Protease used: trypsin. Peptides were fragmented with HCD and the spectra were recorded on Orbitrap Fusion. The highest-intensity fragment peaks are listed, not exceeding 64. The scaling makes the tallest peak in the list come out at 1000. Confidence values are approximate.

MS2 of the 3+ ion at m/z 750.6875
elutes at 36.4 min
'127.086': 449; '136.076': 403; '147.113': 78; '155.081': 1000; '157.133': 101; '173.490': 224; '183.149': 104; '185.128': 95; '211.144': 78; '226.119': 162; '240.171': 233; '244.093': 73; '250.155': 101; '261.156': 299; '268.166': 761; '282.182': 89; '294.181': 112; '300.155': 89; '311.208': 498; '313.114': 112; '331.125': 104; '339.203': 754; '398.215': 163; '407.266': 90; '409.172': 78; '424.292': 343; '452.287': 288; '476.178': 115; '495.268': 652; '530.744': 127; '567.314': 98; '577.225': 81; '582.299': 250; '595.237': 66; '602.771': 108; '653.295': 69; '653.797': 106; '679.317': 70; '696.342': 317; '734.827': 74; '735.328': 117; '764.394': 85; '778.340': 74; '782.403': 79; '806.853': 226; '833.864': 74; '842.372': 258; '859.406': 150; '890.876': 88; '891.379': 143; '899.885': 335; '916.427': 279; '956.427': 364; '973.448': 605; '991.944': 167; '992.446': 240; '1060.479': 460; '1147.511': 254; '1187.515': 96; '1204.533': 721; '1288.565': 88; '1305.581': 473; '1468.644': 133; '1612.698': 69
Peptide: GPLAIDAGSYTGSSGGYNSPHNK
Conf.: very strong, 99%
Modifications: none; Formula: C96H144N28O35; Calculated mass: 2249.0349 Da; Precursor mass error: +2.6 ppm; Explained intensity: 93%; Precursor neutral mass: 2249.041 Da; Residues the ladder does not order: G1-P2
Interpreted peaks: a_2 = 127.086, imm Y = 136.076, y_1 = 147.113, b_2 = 155.081, LA-CO internal = 157.133, PL-CO internal = 183.149, LA internal = 185.128, PL internal = 211.144, a_3 = 240.171, DAG internal = 244.093, b_3-H2O = 250.155, y_2 = 261.156, b_3 = 268.166, PLA internal = 282.182, AID internal = 300.155, a_4 = 311.208, DAGS internal = 331.125, b_4 = 339.203, y_3 = 398.215, GSYT internal = 409.172, a_5 = 424.292, b_5 = 452.287, y_4 = 495.268, y_10++ = 530.744, b_6 = 567.314, y_5 = 582.299, y_12++ = 602.771, y_13++ = 653.295, y_13++ isotope = 653.797, y_6-NH3 = 679.317, y_6 = 696.342, y_14++ = 734.827, y_14++ isotope = 735.328, b_9-H2O = 764.394, y_15++ = 778.340, b_9 = 782.403, y_16++ = 806.853, y_17-NH3++ = 833.864, y_17++ = 842.372, y_7 = 859.406, y_18-H2O++ = 890.876, y_18-NH3++ = 891.379, y_18++ = 899.885, y_8 = 916.427, y_19++ = 956.427, y_9 = 973.448, y_20++ = 991.944, y_20++ isotope = 992.446, y_10 = 1060.479, y_11 = 1147.511, y_12-NH3 = 1187.515, y_12 = 1204.533, y_13-NH3 = 1288.565, y_13 = 1305.581, y_14 = 1468.644, y_16 = 1612.698